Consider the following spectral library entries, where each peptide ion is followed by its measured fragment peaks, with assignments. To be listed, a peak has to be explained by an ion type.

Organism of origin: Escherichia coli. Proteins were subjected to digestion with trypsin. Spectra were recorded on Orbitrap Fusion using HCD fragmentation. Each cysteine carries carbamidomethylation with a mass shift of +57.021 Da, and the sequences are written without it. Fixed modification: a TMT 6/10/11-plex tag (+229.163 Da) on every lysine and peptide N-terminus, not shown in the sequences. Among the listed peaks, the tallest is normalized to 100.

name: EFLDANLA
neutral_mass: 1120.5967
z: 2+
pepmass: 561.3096
(120.080,2) immonium F
(159.076,3) int. DA-28
(186.087,5) int. AN
(187.071,3) int. DA
(200.139,4) int. NL-28
(203.138,9) y2
(228.134,2) int. NL
(229.117,2) int. LD
(300.154,2) y3-17
(301.113,1) int. DAN
(331.223,2) a1
(359.218,14) b1
(478.291,4) a2
(506.286,38) b2
(591.375,4) a3
(619.370,24) b3
(734.397,100) b4
(777.439,5) a5
(805.434,51) b5
(891.481,18) a6
(901.465,1) b6-18
(902.452,1) b6-17
(919.476,61) b6
//
Estimated probability: 99%